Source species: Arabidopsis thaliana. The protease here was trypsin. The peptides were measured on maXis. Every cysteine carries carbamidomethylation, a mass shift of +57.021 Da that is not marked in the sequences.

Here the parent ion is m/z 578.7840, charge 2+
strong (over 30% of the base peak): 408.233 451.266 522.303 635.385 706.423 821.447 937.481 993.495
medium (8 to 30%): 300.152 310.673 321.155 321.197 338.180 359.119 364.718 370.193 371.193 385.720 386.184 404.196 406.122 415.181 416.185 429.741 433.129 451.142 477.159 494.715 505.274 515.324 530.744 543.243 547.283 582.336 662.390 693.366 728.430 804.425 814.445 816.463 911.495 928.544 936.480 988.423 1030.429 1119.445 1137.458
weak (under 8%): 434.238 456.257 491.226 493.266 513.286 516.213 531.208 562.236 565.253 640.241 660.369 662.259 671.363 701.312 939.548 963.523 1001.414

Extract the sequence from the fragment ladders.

Precursor (2+) at m/z 578.7840: neutral mass 1155.553 Da.

The y series is read from the C-terminus and starts from water plus a proton (19.018):
y2 338.180: +319.162 = a gap (could be R + Y, in either order)
y3 451.266: +113.086 = L/I
y4 522.303: +71.037 = A
y5 635.385: +113.082 = L/I
y6 706.423: +71.038 = A
y7 821.447: +115.024 = D
y8 936.480: +115.033 = D
y9 993.495: +57.015 = G
Going from the last y ion to the whole peptide (MH+): 163.07 = Y

Together the steps give YGDDALAL<gap 319.162>, with each open stretch written as its mass. Leu and Ile weigh the same, so both are written L.

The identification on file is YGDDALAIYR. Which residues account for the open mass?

Gap 319.162 -> YR (319.164)
Calculated mass 1155.556 Da; observed 1155.553 Da.

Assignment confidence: 0.99
Peak annotations: {"y(2)": 338.18, "y(3)": 451.27, "y(4)": 522.30, "y(5)": 635.39, "y(6)": 706.42, "y(7)": 821.45, "y(8)": 936.48, "y(9)": 993.50, "b(4)": 451.14, "y(2)-NH3": 321.16, "y(3)-NH3": 434.24, "y(4)-NH3": 505.27, "y(7)-NH3": 804.43, "b(4)-H2O": 433.13, "internal DAL": 300.15, "internal GDDA": 359.12, "internal DALA": 371.19, "internal DDAL": 415.18}